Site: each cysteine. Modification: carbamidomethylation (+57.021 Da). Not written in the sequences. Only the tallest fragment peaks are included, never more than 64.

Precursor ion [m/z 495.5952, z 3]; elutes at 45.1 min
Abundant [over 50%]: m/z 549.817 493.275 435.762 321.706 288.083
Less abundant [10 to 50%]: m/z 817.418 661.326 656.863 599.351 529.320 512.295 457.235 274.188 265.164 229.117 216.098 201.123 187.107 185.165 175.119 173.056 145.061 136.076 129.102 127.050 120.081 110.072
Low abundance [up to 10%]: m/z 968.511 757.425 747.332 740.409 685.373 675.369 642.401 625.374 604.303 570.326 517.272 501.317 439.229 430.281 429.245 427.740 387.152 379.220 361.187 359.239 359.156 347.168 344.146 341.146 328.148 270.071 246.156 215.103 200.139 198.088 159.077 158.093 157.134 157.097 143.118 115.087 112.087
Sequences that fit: {"DGDVIDIDIPTRR": 0.99}
Mods: none
Formula: C62H105N19O23
Monoisotopic mass: 1483.7631 Da
Mass error: +0.5 ppm
Backbone bonds with an ion: 10 of 12
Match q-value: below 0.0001
Source protein: Dihydroxy-acid dehydratase (ilvD, Q0RAS3)
Residues: 532-544
Organism: Frankia alni
Observed mass: 1483.764 Da
Order not shown by the fragments: P10-R12
Peak identities: R-NH3 immonium at 112.087, a2 at 145.061, y1-NH3 at 158.093, b2 at 173.056, y1 at 175.119, DV-CO internal at 187.107, ID-CO internal at 201.123, DV internal at 215.103, ID internal at 229.117, y4 2+ at 265.164, b3-H2O at 270.071, b3 at 288.083, y5 2+ at 321.706, DID internal at 344.146, a4 at 359.156, y6 2+ at 379.220, b4 at 387.152, y7 2+ at 435.762, y8 2+ at 493.275, y4-NH3 at 512.295, y4 at 529.320, y9 2+ at 549.817, y10 2+ at 599.351, y5-NH3 at 625.374, y5 at 642.401, y11 2+ at 656.863, y12 2+ at 685.373, y6-NH3 at 740.409, y6 at 757.425, y8-NH3 at 968.511
Probably co-isolated: TGAAGVIVGVGSGLGDR (3+), giving b2 at 159.077, y3 at 347.168, y5 at 517.272, b7 at 570.326, y6 at 604.303, y7 at 661.326, y9 at 817.418

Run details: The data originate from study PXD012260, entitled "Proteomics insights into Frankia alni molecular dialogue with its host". The specimen is from Frankia alni ACN14a. Sample details: strain: ACN14a. For digestion, trypsin was used. The mass spectrometer used for acquisition was Q Exactive.